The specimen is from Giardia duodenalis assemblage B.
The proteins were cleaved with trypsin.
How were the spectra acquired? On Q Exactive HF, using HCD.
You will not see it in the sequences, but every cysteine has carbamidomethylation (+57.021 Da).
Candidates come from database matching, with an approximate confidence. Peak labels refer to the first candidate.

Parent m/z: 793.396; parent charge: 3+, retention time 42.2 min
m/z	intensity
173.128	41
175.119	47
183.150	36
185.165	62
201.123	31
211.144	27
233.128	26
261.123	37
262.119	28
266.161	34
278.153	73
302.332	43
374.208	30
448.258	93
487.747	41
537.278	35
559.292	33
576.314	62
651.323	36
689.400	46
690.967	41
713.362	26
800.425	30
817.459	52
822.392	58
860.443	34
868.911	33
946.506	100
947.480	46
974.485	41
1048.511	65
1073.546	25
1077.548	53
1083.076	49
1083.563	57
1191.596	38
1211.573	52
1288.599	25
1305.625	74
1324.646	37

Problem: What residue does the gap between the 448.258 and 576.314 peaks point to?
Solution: The two peaks differ by 128.056; this matches glutamine (Q), residue mass 128.059.

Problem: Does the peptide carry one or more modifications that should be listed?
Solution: Negative.

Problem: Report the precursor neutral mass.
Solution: Neutral mass = 3 × (m/z − 1.00728) = 2377.166 Da.

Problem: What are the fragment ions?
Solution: 261.12: y_2-NH3; 262.12: int. FN; 266.16: b_2; 278.15: y_2; 374.21: y_3-NH3; 448.26: y_4; 487.75: b_9^2; 537.28: b_10^2; 559.29: y_5-NH3; 576.31: y_5; 651.32: b_12^2; 689.40: y_6; 713.36: b_7; 800.43: y_7-NH3; 817.46: y_7; 860.44: b_8; 946.51: y_8; 974.49: b_9; 1048.51: y_19-NH3^2; 1073.55: b_10; 1077.55: y_9; 1191.60: y_10; 1288.60: y_11-NH3; 1305.63: y_11

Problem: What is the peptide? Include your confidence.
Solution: HKYGVGAFNVNNMEQIQGIMK
Match probability: 99%

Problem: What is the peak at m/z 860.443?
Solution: The peak at m/z 860.443 is assigned to b_8, which represents the first 8 residues (HKYGVGAF), charge 1+.

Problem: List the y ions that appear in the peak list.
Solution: y2, y4, y5, y6, y7, y8, y9, y10 and y11.

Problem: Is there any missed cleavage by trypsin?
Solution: Missed cleavages: 1; C-terminal to K2.

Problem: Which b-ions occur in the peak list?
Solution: b2, b7, b8, b9, b10 and b12.